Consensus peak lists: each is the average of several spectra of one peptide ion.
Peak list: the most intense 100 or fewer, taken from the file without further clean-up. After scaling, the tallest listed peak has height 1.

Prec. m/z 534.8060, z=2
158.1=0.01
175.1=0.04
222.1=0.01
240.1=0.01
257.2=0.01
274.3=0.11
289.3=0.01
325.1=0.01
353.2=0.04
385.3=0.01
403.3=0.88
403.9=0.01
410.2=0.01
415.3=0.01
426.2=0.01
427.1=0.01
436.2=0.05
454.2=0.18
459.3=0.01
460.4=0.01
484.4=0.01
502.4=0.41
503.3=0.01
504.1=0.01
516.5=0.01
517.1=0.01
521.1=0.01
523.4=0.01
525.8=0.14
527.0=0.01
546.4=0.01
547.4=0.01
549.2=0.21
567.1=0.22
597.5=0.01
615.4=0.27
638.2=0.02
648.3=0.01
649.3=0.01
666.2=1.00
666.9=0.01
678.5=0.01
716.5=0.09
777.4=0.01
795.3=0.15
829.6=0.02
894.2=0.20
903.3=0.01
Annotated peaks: 175.1 [y1]; 274.3 [y2]; 403.3 [y3]; 502.4 [y4]; 615.4 [y5]; 716.5 [y6]; 353.2 [b3]; 454.2 [b4]; 567.1 [b5]; 666.2 [b6]; 795.3 [b7]; 436.2 [b4-18]; 549.2 [b5-18]; 638.2 [a6]; 525.8 [p-18^2+]; 503.3 [y4 M+1]
First choice: Q(-17.03)QLTLVEVR, firm
PTMs: cyclisation to pyroglutamate on Q1
Formula: C47H81N13O15
Intensity explained: 91%
Backbone bonds with an ion: 6 of 8
From protein: Vitellogenin-2 (VTG2, P02845)
Protein positions: 260-268
Species: Gallus gallus

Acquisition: Species: Gallus gallus. Fragmentation used: CID. The fragment scans are low resolution (about ±0.5 m/z).